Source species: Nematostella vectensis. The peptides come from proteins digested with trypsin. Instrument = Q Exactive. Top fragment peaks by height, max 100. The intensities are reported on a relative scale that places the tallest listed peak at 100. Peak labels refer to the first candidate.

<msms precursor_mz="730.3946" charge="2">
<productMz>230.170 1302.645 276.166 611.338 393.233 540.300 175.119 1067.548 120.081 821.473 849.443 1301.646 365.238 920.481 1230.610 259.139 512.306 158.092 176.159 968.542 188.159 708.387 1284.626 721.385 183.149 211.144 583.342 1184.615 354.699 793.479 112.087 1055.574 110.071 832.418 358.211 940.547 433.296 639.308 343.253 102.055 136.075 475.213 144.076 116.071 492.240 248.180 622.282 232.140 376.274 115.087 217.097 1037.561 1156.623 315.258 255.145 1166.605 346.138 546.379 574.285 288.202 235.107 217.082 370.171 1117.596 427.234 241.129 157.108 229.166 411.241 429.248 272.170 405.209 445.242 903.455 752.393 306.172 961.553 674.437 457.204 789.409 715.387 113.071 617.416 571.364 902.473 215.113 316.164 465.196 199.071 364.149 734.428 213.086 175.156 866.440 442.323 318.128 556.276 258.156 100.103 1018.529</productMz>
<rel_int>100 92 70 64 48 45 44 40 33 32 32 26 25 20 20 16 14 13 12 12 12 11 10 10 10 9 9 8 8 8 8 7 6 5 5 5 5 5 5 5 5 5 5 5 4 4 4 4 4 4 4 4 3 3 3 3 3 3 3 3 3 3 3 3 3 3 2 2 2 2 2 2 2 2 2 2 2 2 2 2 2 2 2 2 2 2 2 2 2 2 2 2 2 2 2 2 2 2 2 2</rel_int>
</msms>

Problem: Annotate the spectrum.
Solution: 102.055 = immonium E, 112.087 = immonium R-NH3, 120.081 = immonium F, 136.075 = immonium Y, 157.108 = y1-H2O, 158.092 = y1-NH3, 175.119 = y1, 183.149 = PI-CO internal, 199.071 = SE-H2O internal, 211.144 = PI internal, 217.082 = SE internal, 217.097 = FS-H2O internal, 230.170 = tag ion, 235.107 = FS internal, 258.156 = y2-H2O, 259.139 = y2-NH3, 276.166 = y2, 316.164 = FAP internal, 318.128 = SET internal, 346.138 = FSE-H2O internal, 358.211 = PIF internal, 364.149 = FSE internal, 365.238 = a1, 393.233 = b1, 405.209 = y3, 429.248 = FAPI internal, 445.242 = PIFS internal, 465.196 = FSET internal, 475.213 = y4-NH3, 492.240 = y4, 512.306 = a2, 540.300 = b2, 574.285 = PIFSE internal, 583.342 = a3, 611.338 = b3, 622.282 = y5-NH3, 639.308 = y5, 708.387 = b4, 721.385 = precursor-H2O++, 752.393 = y6, 793.479 = a5, 821.473 = b5, 832.418 = y7-NH3, 849.443 = y7, 902.473 = y8-H2O, 903.455 = y8-NH3, 920.481 = y8, 940.547 = a6, 968.542 = b6, 1037.561 = b7-H2O, 1055.574 = b7, 1067.548 = y9, 1156.623 = a8, 1166.605 = b8-H2O, 1184.615 = b8

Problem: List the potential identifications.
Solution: (tmt)-YFAPIFSETR
Posterior probability: 99%
Could also be: none found

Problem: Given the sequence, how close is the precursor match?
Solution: Calculated m/z 730.3928 implies an error of +2.5 ppm.